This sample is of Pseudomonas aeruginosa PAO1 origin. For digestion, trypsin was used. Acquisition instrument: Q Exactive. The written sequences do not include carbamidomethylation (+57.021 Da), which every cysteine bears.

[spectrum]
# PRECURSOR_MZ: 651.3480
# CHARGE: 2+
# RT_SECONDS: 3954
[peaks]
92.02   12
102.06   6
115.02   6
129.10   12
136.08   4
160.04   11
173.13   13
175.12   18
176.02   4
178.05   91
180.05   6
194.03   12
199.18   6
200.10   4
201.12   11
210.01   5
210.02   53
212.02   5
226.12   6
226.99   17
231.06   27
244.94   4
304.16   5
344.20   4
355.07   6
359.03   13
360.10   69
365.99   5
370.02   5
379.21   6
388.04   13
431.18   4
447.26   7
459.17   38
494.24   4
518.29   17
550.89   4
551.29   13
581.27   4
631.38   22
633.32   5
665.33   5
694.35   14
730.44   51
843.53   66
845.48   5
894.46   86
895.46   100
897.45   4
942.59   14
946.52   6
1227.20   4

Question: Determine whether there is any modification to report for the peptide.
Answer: No, none to report.

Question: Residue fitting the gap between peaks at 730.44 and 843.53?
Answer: Delta = 113.09; match: leucine or isoleucine (L/I) (residue mass 113.08).

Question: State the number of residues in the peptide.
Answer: Its length is 12 residues.

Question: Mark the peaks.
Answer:
ion	m/z
y4+	447.26
y5+	518.29
y6+	631.38
y7+	730.44
y8+	843.53
y9+	942.59
b2+	231.06
b3+	360.10
b4+	459.17
y1-H2O+	129.10
b9-H2O+	894.46
a4+	431.18
imm E	102.06

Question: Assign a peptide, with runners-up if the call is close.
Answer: DDEVIVIAGKDK
How sure: fairly high
Other contenders: none in contention

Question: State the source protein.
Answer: Large ribosomal subunit protein uL24 (rplX, Q9HWE6), residues 7 to 18.

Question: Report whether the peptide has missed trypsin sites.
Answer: The chain stayed uncut after K10, which makes 1.

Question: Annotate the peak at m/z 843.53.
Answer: That's y8+ at m/z 843.53, in other words the last 8 residues (IVIAGKDK), charge 1+.

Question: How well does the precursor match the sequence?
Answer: Referenced to the computed m/z of 651.3510, the error is -4.6 ppm.